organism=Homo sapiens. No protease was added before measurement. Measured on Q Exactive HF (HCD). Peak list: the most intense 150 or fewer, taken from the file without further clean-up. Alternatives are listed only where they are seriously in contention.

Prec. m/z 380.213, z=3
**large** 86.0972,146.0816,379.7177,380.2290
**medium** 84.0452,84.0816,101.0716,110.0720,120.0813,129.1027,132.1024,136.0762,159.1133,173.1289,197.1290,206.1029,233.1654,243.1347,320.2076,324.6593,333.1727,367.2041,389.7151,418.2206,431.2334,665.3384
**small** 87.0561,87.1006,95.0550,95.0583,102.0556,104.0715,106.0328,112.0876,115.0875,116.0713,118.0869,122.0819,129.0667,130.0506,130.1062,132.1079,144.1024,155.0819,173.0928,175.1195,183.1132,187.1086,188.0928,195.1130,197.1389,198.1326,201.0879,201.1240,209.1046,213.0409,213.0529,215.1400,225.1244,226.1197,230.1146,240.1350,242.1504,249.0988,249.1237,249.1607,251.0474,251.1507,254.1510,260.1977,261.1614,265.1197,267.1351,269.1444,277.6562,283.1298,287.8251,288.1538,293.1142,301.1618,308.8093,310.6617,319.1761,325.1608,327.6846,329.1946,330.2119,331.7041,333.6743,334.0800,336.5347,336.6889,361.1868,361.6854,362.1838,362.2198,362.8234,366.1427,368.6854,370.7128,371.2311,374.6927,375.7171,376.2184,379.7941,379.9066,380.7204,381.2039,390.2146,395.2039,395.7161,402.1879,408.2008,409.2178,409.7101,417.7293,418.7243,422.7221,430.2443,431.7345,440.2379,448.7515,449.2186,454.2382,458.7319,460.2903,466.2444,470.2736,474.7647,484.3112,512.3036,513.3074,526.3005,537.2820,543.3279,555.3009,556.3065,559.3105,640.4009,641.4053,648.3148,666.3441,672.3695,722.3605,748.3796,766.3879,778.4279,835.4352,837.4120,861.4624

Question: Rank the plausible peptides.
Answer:
  KEHAAQLTQL	99%

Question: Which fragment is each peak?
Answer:
imm L/I	86.0972
y1	132.1024
b6^2+	333.1727
imm E-H2O	84.0452
imm Q	101.0716
b6-NH3^2+	324.6593
y2-NH3	243.1347
imm K-NH3	84.0816
b7^2+	389.7151
b6	665.3384
imm H	110.0720
b8-H2O^2+	431.2334
a3	367.2041
b6-NH3^2+ 13C	325.1608
y2-H2O	242.1504
b8^2+	440.2379
imm E	102.0556
b7^2+ 13C	390.2146
b6^2+ 13C	333.6743
b5	537.2820
b6-NH3	648.3148
b7	778.4279
b2-H2O	240.1350
b4	466.2444
b6 13C	666.3441
b8-H2O^2+ 13C	431.7345
b5^2+	269.1444
imm L/I 13C	87.1006
internal HAAQ	408.2008
b3	395.2039
b4-NH3	449.2186
b8-H2O	861.4624

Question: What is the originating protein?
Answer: Homeobox protein ARX (ARX, Q96QS3), residues 540 to 549.

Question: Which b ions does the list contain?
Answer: b3, b4, b5, b6, b7 and b8.

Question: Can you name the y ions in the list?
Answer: y1.